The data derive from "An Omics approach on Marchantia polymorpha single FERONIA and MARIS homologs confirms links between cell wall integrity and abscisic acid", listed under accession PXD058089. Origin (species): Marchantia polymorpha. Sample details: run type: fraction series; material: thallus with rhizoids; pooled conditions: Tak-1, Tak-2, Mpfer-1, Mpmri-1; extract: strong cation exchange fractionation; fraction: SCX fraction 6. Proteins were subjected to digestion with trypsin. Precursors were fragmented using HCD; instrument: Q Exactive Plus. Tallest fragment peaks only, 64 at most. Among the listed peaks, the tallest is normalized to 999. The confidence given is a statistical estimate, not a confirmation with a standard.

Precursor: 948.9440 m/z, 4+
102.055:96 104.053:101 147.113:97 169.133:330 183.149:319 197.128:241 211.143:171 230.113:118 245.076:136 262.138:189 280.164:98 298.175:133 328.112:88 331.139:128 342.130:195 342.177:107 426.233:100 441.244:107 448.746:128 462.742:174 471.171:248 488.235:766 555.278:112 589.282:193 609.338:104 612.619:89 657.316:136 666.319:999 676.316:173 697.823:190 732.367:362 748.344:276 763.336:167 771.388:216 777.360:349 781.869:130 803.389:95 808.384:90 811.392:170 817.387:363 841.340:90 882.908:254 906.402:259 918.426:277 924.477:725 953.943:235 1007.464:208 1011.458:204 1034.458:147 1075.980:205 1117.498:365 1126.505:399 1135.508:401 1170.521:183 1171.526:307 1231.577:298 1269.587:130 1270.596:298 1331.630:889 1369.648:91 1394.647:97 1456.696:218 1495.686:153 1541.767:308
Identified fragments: 147.113 (y1) | 262.138 (y2) | 488.235 (y4) | 589.282 (y5) | 676.316 (y6) | 777.360 (y7) | 906.402 (y8) | 1034.458 (y9) | 1135.508 (y10) | 1331.630 (y12) | 666.319 (y12(2+)) | 1541.767 (y14) | 771.388 (y14(2+)) | 811.392 (b7) | 924.477 (b8) | 462.742 (b8(2+)) | 1394.647 (b12) | 697.823 (b12(2+)) | 781.869 (b14(2+)) | 817.387 (b15(2+)) | 882.908 (b16(2+)) | 918.426 (b17(2+)) | 612.619 (b17(3+)) | 953.943 (b18(2+)) | 1011.458 (b19(2+)) | 1075.980 (b20(2+)) | 1126.505 (b21(2+)) | 1231.577 (b23(2+)) | 1117.498 (y10-H2O) | 657.316 (y12-H2O(2+)) | 808.384 (b15-H2O(2+)) | 169.133 (internal PV-CO) | 183.149 (internal LP-CO) | 197.128 (internal PV) | 211.143 (internal LP) | 230.113 (internal TQ) | 245.076 (internal ED) | 280.164 (internal PVT-H2O) | 298.175 (internal PVT) | 342.130 (internal PED) | 426.233 (internal PVTQ) | 471.171 (internal PEDE) | 555.278 (internal PVTQE) | 102.055 (E immonium) | 104.053 (M immonium)
Sequence: HDKETSLLPEDEPAAMAADETPLPVTQETSTPEDK
Match confidence: 99%
PTMs: none | Formula: C160H254N40O64S | Precursor error: -2.7 ppm | Intensity explained: 78% | Protein match: Uncharacterized protein (MARPO_0081s0068, A0A2R6WKH0) | Measured neutral mass: 3791.747 Da | Residues the ladder does not order: H1-L7, P9-E12, P13-A14, P22-L23, P24-V25, P32-E33
Another precursor seems to contribute: AGVNVSVVYGSMPPEAYR, 2+, precursor 948.47. Ions: 342.177 (b4) | 441.244 (b5) | 732.367 (y6) | 1007.464 (y9) | 1170.521 (y10) | 1269.587 (y11)